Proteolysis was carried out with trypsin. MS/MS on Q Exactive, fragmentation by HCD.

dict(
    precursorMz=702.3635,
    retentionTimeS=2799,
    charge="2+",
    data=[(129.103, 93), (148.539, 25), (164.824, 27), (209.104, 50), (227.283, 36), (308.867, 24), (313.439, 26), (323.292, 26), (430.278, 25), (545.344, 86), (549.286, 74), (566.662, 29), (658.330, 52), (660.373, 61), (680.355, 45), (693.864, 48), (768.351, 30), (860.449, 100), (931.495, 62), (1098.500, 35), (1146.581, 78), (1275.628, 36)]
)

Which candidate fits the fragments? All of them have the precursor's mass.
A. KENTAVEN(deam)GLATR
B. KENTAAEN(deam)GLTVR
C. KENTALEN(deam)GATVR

B
Matched b and y ions stand at 4 for A, 6 for B and 4 for C.

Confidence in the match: near certain
Annotated peaks: 545.344 y5 | 660.373 y6 | 860.449 y8 | 931.495 y9 | 1146.581 y11 | 1275.628 y12